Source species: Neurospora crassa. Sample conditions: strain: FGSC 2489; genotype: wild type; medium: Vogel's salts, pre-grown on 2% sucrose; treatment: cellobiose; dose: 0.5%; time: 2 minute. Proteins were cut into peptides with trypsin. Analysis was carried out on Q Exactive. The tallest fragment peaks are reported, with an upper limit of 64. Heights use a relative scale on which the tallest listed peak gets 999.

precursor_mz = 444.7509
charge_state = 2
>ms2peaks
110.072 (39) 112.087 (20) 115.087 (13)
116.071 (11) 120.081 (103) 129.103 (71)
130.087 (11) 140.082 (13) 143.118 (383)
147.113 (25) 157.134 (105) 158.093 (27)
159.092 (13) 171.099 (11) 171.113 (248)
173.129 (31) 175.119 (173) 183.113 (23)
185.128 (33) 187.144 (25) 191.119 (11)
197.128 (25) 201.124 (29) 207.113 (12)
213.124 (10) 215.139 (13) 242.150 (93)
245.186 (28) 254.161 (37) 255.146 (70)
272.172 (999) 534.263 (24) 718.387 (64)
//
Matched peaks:
175.119	y1
272.172	y2
534.263	y4
718.387	y6
171.113	b2
242.150	b3
158.093	y1-NH3
254.161	y2-H2O
255.146	y2-NH3
143.118	a2
157.134	internal AL-CO
185.128	internal AL
112.087	immonium R-NH3
120.081	immonium F
Likeliest peptide: AVALFDPR [98%]
Mods: none
Calculated monoisotopic mass: 887.4865 Da
Error: +0.8 ppm
Matched intensity: 85%
Cleavages seen: 5 of 7
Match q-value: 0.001
Organism: Neurospora crassa
Observed mass: 887.487 Da